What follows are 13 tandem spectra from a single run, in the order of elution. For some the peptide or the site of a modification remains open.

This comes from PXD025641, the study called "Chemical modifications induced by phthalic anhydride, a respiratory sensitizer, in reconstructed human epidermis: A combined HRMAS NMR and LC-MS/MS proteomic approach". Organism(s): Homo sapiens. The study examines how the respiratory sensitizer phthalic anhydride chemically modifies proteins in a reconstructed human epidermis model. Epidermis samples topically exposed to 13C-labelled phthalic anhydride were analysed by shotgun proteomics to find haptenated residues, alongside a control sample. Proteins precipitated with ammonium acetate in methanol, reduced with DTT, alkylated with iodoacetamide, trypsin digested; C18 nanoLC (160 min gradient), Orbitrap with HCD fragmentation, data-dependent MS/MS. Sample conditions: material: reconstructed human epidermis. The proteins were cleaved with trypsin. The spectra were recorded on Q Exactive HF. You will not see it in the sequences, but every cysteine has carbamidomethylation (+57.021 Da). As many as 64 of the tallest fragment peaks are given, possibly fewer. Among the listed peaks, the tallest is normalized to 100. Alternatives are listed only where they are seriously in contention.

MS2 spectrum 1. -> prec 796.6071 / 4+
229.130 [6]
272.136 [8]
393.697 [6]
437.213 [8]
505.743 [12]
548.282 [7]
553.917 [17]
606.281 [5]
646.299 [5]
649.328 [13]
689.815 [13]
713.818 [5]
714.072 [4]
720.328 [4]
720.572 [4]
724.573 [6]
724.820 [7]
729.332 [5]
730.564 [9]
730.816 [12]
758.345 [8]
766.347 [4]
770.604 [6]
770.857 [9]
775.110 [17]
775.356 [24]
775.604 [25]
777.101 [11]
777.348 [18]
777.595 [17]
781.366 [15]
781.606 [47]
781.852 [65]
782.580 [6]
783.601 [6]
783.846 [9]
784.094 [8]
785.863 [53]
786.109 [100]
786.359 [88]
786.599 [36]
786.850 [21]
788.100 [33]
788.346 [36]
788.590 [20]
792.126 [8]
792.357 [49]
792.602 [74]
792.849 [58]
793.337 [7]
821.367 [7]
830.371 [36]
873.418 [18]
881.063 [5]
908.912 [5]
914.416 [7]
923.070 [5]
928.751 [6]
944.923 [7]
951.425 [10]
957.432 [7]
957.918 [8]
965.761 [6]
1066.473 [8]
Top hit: GGRQGSHQEQ[+0.9840]SVDRSGHSGSHHSHTTSQGR at M+1
Reliability: very low, 35%
Other possibilities: GGRQGSHQ[+0.9840]EQSVDRSGHSGSHHSHTTSQGR at M+1 (very low, 25%); GGRQ[+0.9840]GSHQEQSVDRSGHSGSHHSHTTSQGR at M+1 (very low, 25%); GGRQGSHQEQSVDRSGHSGSHHSHTTSQGR at M+2 (very low, 5%)
Either deamidation, or the instrument picked a heavier isotope.
Neutral mass: 3182.399 Da (M+1 peak)
Fragment annotation (first sequence): 792.36 y22^3+, 830.37 y16^2+, 786.85 y15^2+, 873.42 y8, 553.92 y16^3+, 689.82 y13^2+, 649.33 y6, 505.74 y9^2+, 1066.47 b10, 272.14 b6^2+, 437.21 y8^2+, 758.35 y14^2+, 548.28 y5, 821.37 y16-H2O^2+, 957.43 y18-NH3^2+, 928.75 y26^3+, 393.70 y7^2+, 646.30 y12^2+

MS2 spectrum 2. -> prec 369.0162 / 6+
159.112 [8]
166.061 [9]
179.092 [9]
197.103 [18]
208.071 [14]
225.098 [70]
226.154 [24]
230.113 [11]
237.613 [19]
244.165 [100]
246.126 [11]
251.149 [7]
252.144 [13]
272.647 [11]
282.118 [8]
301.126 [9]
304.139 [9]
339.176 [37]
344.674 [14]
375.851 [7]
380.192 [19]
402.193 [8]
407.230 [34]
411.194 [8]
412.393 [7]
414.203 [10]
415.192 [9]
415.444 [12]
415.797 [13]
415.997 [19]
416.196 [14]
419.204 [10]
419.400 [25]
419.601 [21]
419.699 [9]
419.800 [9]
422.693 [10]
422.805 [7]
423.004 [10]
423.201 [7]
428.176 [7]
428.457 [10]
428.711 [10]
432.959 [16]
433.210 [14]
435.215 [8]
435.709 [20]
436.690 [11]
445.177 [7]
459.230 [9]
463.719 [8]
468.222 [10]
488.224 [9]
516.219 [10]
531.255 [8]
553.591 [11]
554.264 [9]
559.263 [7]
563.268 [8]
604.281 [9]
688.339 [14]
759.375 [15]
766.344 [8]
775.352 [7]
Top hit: VSHRHSEHIHTQ[+0.9840]AGSHYPK
Reliability: moderate, 65%
Other possibilities: VSHRHSEHIHTQAGSHYPK at M+1 (very low, 15%)
Either deamidation, or the instrument picked a heavier isotope.
Neutral mass: 2208.054 Da
Fragment annotation (first sequence): 244.17 y2, 407.23 y3, 226.15 y2-H2O, 435.71 y8-H2O^2+, 380.19 y7^2+, 759.38 y7, 344.67 y6^2+, 688.34 y6, 272.65 y4^2+, 159.11 a2, 282.12 internal GSH

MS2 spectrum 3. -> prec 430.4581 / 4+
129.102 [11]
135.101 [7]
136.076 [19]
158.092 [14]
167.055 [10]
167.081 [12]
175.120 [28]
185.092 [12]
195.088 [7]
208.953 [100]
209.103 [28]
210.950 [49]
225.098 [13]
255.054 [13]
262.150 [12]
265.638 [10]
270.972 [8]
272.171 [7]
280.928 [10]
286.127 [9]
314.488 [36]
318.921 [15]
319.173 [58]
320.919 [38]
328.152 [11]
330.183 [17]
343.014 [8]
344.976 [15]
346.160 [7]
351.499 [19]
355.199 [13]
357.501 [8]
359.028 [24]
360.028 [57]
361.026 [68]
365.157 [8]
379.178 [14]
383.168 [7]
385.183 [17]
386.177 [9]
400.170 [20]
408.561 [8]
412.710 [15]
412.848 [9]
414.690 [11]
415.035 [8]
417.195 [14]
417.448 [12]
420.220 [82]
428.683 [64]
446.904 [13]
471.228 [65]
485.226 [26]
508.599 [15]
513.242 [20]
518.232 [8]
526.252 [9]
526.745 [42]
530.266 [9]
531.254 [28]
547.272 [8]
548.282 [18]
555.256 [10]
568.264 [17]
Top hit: HAHYHH[+15.9949]GLTTQTGSR
Reliability: very low, 35%
Other possibilities: HAHYH[+15.9949]HGLTTQTGSR (very low, 35%)
The peaks do not settle the modification site.
Neutral mass: 1717.803 Da
Fragment annotation (first sequence): 420.22 y4, 428.68 b7^2+, 319.17 y3, 526.75 b9-H2O^2+, 209.10 b2, 531.25 y5-NH3, 175.12 y1, 485.23 b8^2+, 400.17 b6^2+, 136.08 imm(Y), 548.28 y5, 158.09 y1-NH3, 262.15 y2, 328.15 b3-H2O, 265.64 y5-H2O^2+, 286.13 b7^3+, 530.27 y5-H2O, 357.50 b9^3+, 346.16 b3

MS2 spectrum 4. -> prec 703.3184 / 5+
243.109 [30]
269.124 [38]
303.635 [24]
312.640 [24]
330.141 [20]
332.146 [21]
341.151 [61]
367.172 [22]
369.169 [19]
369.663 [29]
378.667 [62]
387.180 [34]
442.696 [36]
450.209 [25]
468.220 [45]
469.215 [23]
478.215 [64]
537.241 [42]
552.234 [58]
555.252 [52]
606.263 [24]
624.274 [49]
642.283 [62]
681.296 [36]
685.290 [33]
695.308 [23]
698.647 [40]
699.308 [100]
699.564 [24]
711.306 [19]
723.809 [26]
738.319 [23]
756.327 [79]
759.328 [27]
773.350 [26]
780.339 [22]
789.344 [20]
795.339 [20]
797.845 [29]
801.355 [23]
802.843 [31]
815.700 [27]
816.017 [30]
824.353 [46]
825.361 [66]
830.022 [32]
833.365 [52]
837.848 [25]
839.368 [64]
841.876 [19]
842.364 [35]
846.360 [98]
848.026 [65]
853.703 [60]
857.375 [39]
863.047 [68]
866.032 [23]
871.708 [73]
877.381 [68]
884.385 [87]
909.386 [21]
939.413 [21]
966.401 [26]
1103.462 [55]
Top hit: none found
Neutral mass: 3511.556 Da

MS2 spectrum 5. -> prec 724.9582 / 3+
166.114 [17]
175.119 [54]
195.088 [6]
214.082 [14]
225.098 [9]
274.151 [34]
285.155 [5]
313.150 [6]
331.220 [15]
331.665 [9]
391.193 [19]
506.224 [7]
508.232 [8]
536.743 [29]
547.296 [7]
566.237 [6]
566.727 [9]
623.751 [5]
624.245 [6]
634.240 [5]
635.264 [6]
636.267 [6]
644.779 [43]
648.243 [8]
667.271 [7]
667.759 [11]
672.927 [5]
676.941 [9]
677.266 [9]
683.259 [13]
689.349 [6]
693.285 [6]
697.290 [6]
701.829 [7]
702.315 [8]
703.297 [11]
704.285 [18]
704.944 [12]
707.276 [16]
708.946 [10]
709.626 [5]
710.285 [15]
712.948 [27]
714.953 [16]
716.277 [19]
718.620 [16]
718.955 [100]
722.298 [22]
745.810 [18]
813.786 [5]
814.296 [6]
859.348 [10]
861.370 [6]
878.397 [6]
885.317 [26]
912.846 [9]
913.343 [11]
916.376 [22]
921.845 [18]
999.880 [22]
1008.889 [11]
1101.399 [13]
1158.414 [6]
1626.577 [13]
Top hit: GSSVSQDSDSEGHSEDSERR and a sodium ion in place of a proton (+21.982 Da), position not fixed by the fragments
Reliability: low, 40%
Neutral mass: 2171.853 Da
Fragment annotation: 718.96 p-H2O^3+, 175.12 y1, 644.78 y11^2+, 274.15 y4^2+, 536.74 y9^2+, 885.32 b9, 999.88 b19^2+, 745.81 y13^2+, 166.11 y2^2+, 331.22 y2, 214.08 b3-H2O, 1101.40 b11, 1626.58 b16, 683.26 b7, 913.34 y16-NH3^2+, 676.94 y18^3+, 331.67 y5^2+, 225.10 internal HS, 912.85 y16-H2O^2+, 508.23 y8^2+, 648.24 b13^2+, 547.30 y4, 636.27 y11-NH3^2+, 195.09 internal GH, 693.29 y12-H2O^2+, 313.15 b4-H2O, 1158.41 b12, 861.37 y7-NH3, 878.40 y7, 813.79 b16^2+

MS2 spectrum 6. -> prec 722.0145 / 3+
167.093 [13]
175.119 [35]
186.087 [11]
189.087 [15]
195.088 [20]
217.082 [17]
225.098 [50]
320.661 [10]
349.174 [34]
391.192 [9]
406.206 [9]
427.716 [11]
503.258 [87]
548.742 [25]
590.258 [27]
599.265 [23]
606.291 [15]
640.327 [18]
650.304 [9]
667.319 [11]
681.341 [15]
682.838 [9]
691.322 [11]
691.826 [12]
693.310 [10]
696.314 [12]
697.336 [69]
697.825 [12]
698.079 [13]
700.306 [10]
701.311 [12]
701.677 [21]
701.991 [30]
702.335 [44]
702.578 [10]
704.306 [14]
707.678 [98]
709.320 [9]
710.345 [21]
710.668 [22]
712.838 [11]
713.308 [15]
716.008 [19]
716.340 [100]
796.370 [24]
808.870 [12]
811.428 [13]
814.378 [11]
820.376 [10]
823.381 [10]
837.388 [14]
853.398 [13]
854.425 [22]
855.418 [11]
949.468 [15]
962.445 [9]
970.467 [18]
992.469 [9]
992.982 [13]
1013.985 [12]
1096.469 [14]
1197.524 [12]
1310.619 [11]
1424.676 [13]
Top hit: no peptide assigned
Neutral mass: 2163.022 Da

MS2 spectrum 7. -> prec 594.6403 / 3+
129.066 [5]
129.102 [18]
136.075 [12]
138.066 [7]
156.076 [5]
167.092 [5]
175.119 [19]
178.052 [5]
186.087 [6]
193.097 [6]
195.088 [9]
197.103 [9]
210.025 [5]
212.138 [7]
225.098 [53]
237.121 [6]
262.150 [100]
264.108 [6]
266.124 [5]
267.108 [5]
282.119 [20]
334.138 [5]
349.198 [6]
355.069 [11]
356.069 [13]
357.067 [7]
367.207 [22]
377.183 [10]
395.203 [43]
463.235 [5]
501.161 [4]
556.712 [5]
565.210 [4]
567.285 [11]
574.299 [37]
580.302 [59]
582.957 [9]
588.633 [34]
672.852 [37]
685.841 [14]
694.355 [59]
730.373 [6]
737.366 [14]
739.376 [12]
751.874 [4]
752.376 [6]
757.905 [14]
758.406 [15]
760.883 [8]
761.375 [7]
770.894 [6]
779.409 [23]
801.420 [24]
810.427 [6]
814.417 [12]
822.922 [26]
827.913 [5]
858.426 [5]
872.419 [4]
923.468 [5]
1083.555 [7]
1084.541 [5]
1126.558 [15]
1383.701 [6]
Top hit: HSGIPR[+0.9840]GQASSAVRDSR
Reliability: high, 90%
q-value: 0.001
Neutral mass: 1780.899 Da
Fragment annotation: 262.15 y2, 694.36 y13^2+, 225.10 b2, 395.20 b4, 588.63 p-H2O^3+, 822.92 y16^2+, 779.41 y15^2+, 367.21 a4, 282.12 b3, 175.12 y1, 685.84 y13-NH3^2+, 814.42 y16-NH3^2+, 567.29 y11^2+, 197.10 a2, 760.88 b15^2+, 770.89 y15-NH3^2+, 186.09 internal GQ, 264.11 b3-H2O, 752.38 b15-H2O^2+ iso1, 751.87 b15-H2O^2+

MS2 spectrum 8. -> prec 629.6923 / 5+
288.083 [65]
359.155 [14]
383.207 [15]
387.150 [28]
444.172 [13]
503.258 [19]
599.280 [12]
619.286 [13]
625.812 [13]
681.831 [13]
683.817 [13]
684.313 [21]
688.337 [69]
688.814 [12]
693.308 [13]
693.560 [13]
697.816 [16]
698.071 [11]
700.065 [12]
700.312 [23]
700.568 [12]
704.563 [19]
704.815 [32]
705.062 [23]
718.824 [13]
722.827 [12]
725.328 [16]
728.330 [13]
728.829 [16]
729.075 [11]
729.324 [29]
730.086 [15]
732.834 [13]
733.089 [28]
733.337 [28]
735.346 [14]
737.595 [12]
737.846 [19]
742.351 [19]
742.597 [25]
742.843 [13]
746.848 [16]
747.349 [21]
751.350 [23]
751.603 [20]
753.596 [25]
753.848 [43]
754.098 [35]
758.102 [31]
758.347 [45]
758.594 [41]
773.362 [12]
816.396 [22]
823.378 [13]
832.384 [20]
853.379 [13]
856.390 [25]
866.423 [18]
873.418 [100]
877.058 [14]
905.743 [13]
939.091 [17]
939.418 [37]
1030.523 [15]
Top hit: HSGSRHHEASSQADSSRHSQVGQGQSSGPR at M+3
Reliability: low, 50%
Neutral mass: 3143.425 Da (M+3 peak)
Fragment annotation: 873.42 y9, 688.34 y7, 856.39 y9-NH3, 816.40 y8, 503.26 y5

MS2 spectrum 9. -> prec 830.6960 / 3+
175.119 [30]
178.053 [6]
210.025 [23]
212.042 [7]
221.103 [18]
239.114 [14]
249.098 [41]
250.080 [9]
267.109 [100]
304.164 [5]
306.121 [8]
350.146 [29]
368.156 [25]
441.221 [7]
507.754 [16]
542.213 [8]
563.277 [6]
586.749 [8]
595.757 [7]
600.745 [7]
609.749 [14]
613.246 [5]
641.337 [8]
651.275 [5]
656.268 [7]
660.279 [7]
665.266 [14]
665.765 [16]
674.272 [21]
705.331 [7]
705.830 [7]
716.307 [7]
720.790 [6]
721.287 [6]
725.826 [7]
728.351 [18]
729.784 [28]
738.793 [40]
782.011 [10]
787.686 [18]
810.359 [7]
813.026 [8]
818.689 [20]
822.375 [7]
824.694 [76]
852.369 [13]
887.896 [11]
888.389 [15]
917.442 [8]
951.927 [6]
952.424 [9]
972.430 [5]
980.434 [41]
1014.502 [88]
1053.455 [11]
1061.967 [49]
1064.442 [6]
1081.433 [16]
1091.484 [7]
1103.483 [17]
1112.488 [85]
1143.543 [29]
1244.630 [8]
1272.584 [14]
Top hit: unknown
Neutral mass: 2489.066 Da

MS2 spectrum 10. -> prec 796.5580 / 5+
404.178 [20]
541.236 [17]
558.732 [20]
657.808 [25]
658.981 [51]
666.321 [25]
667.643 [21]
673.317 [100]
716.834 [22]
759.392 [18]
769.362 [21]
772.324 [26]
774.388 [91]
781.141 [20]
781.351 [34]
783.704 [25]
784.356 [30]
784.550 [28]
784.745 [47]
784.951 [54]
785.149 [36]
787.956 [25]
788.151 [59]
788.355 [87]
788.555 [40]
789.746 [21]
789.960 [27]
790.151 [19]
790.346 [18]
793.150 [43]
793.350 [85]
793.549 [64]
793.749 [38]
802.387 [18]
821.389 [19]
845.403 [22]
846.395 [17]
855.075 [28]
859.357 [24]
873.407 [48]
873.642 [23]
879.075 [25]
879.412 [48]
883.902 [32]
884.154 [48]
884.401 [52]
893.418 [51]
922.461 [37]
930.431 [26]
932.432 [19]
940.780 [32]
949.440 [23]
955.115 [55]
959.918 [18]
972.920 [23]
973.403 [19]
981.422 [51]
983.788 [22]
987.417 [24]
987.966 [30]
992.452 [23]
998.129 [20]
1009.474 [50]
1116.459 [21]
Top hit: DSSRHSTSQEGQDTIHGHPGSSSGGRQ[+0.9840]GSHYEQLVDR at M+1
Reliability: low, 50%
Other possibilities: DSSRHSTSQ[+0.9840]EGQDTIHGHPGSSSGGRQGSHYEQLVDR at M+1 (very low, 30%)
Neutral mass: 3977.754 Da (M+1 peak)
Fragment annotation (first sequence): 673.32 y19^3+, 955.12 y27^3+, 884.40 b16^2+ iso1, 893.42 y25^3+, 1009.47 y19^2+, 922.46 y7, 883.90 b16^2+, 855.08 y24^3+, 783.70 y22^3+, 657.81 y11-H2O^2+, 845.40 y15^2+, 998.13 y28^3+, 404.18 internal STSQ, 821.39 y23^3+, 932.43 y17^2+, 759.39 y6

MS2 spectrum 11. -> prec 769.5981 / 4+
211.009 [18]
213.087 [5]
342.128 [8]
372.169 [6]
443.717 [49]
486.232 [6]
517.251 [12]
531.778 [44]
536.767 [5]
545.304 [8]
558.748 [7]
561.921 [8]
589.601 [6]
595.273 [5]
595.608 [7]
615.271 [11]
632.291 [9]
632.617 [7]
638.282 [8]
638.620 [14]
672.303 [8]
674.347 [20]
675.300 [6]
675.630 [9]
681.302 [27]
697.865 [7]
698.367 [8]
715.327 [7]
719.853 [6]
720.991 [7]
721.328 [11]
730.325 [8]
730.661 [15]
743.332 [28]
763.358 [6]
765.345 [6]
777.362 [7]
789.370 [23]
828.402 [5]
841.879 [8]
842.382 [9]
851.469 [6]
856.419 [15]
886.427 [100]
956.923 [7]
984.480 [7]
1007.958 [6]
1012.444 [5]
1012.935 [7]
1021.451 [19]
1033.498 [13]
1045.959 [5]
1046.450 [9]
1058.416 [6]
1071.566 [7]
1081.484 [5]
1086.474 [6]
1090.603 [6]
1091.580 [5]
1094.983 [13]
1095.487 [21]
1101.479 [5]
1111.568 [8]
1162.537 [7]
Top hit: RAEEEQLQSCKGHETEEFPDEEQLR at M+1
Reliability: very high, 99%
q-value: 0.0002
Neutral mass: 3074.363 Da (M+1 peak)
Fragment annotation: 886.43 y7, 443.72 y7^2+, 743.33 b6, 681.30 b17^3+, 789.37 y6, 1095.49 b18^2+ iso1, 674.35 y5, 1021.45 b17^2+, 730.66 b18^3+ iso1, 856.42 b7, 638.62 b16^3+ iso1, 1033.50 y8, 1094.98 b18^2+, 517.25 y8^2+, 615.27 b5, 842.38 b14^2+ iso1, 545.30 y4, 342.13 internal PDE, 841.88 b14^2+, 730.33 b18^3+, 638.28 b16^3+, 777.36 b13^2+, 1012.94 b17-NH3^2+, 984.48 b8, 956.92 b16^2+, 595.61 b15^3+ iso1, 1162.54 y9, 486.23 b4, 1086.47 b18-NH3^2+, 372.17 b6^2+, 595.27 b15^3+, 1045.96 y17^2+, 213.09 internal PD, 1012.44 b17-H2O^2+, 1101.48 y18-NH3^2+

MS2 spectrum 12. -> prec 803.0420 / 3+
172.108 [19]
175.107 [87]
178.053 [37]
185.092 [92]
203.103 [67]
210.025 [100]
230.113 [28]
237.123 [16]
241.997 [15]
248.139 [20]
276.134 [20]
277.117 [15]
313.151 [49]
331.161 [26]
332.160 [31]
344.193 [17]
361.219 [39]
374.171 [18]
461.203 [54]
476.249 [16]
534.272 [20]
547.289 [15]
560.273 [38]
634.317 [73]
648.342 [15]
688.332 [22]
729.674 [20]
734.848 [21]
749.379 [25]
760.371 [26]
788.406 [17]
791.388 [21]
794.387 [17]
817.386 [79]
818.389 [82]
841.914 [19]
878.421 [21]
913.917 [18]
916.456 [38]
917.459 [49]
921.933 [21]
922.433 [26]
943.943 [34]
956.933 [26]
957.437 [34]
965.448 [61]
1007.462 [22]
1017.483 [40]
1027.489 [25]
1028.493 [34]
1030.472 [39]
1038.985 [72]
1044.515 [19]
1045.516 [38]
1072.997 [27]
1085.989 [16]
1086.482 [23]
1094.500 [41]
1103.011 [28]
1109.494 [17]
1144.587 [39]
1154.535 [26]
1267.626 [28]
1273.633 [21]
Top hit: TTQFSCTLGEKFEETTADGR[+0.9840]K
Reliability: high, 85%
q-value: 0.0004
Neutral mass: 2406.104 Da
Fragment annotation: 185.09 b2-H2O, 175.11 a2, 1038.99 y18^2+, 203.10 b2, 965.45 y17^2+, 461.20 b4-NH3, 313.15 b3-H2O, 1094.50 y19-NH3^2+, 361.22 y3, 1030.47 y18-NH3^2+, 957.44 b17-H2O^2+, 230.11 y4-NH3^2+, 1103.01 y19^2+, 956.93 y17-NH3^2+, 1154.54 y10, 922.43 y16^2+ iso1, 331.16 b3, 749.38 y7, 1007.46 y9, 791.39 y14^2+, 878.42 y8, 734.85 y13^2+, 921.93 y16^2+, 276.13 internal QF, 248.14 internal QF-CO, 841.91 y15^2+, 344.19 y3-NH3, 476.25 y4, 277.12 internal FE, 547.29 y5

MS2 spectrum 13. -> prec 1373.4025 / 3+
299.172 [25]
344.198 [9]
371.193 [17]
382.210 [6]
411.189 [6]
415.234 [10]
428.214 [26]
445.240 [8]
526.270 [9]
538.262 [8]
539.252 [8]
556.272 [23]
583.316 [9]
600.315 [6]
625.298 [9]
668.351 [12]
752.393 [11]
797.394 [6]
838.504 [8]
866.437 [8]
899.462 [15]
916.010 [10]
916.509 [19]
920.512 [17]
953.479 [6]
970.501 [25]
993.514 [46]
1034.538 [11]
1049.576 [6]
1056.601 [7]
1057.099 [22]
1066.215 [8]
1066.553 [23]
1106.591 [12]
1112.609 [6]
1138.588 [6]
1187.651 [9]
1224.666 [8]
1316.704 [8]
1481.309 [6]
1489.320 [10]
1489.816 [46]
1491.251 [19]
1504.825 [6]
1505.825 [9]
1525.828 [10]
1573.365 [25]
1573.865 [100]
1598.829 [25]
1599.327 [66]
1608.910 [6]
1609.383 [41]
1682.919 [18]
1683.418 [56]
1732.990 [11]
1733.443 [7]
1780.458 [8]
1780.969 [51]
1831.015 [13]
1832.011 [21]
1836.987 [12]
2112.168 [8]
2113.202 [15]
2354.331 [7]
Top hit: GQLEQPVFAPAPGQVQDIQ[+0.9840]PALPTKGEVLLPVEHQQQK at M+2
Reliability: very low, 30%
Other possibilities: GQLEQPVFAPAPGQVQ[+0.9840]DIQPALPTKGEVLLPVEHQQQK at M+2 (very low, 30%); GQLEQPVFAPAPGQ[+0.9840]VQDIQPALPTKGEVLLPVEHQQQK at M+2 (very low, 25%)
Neutral mass: 4117.186 Da (M+2 peak)
Fragment annotation (first sequence): 1573.87 y29^2+, 1683.42 y31^2+ iso1, 1780.97 y33^2+, 993.51 y8, 1489.82 y27^2+, 1609.38 y30^2+, 428.21 b4, 970.50 b9, 299.17 b3, 556.27 b5, 1057.10 y19^2+ iso1, 1832.01 y16 iso1, 916.51 y16^2+ iso1, 1682.92 y31^2+, 371.19 internal QLE, 899.46 b8, 1831.02 y16, 668.35 y5, 1106.59 y9, 752.39 b7, 916.01 y16^2+, 415.23 internal PVFA, 344.20 internal PVF, 1505.83 b29^2+, 625.30 internal PGQVQD, 2112.17 y19, 539.25 b5-NH3, 538.26 b5-H2O, 1056.60 y19^2+, 2354.33 y21, 1504.83 y13, 953.48 b9-NH3, 1481.31 y27-NH3^2+, 1138.59 b11, 411.19 b4-NH3, 797.39 y6, 382.21 internal PGQV, 1112.61 y20-NH3^2+